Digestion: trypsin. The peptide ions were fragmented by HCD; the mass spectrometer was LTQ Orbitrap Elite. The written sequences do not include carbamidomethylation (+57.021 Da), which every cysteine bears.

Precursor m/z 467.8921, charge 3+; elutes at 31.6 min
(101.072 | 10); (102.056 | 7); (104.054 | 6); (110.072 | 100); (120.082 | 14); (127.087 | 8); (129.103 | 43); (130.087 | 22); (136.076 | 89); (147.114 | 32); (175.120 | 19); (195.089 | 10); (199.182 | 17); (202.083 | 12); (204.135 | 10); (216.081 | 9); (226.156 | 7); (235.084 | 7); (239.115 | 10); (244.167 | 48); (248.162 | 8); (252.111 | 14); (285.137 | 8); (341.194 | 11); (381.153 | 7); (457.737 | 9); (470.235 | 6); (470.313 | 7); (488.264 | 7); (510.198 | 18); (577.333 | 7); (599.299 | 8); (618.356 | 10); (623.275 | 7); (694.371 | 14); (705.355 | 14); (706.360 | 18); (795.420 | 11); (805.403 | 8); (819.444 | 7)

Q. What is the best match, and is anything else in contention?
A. NHEEIYQFHGK
Confidence in the match: 99%

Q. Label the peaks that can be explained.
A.
ion	m/z
imm. H	110.07
imm. Y	136.08
y1-H2O+	129.10
y1+	147.11
y1-NH3+	130.09
b4+	510.20
imm. F	120.08
b2+	252.11
y3+	341.19
y2+	204.14
imm. Q	101.07
HG internal	195.09
y5-NH3+	599.30
FH internal	285.14
b3+	381.15
b2-NH3+	235.08
y4+	488.26
imm. E	102.06

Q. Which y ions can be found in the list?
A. y1, y2, y3 and y4.

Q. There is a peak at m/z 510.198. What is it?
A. m/z 510.198 is labelled b4+, which refers to the first 4 residues (NHEE), charge 1+.

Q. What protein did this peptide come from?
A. Post-GPI attachment to proteins factor 3 (CAALFM_C502320CA, Q5AGD9), residues 109 to 119.